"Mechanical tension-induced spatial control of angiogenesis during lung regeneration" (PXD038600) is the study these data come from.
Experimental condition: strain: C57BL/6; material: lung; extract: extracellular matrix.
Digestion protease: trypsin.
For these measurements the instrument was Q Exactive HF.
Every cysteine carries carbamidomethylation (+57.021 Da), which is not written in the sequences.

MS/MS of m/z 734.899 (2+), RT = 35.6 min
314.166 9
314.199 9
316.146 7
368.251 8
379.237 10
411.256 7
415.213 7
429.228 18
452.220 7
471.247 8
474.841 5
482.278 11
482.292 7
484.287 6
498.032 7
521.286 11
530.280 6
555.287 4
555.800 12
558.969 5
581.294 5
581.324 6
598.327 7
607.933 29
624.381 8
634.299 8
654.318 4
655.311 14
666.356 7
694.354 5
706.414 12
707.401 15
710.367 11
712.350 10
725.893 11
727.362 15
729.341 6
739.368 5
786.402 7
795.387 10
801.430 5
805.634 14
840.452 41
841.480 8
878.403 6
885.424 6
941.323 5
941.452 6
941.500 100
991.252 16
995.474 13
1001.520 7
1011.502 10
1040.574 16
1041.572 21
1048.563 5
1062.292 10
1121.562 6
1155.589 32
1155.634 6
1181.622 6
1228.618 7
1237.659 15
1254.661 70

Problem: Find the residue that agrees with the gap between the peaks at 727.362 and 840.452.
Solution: The gap is 113.090, which matches leucine or isoleucine (L/I), residue mass 113.084.

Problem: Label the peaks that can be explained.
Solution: 316.146 int(DVT), 415.213 int(VDVT), 429.228 b4, 452.220 int(NSHI), 471.247 y8++, 484.287 y4, 581.294 y5-NH3, 598.327 y5, 725.893 p-H2O++, 727.362 y6, 840.452 y7, 941.500 y8, 1040.574 y9, 1155.589 y10, 1237.659 y11-NH3, 1254.661 y11

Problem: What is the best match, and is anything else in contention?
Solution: TLVDVTLENSHIK (99%)

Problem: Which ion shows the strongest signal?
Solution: The peak at m/z 941.500 is assigned to y8, which represents the last 8 residues (TLENSHIK), charge 1+.

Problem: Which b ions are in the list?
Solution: b4.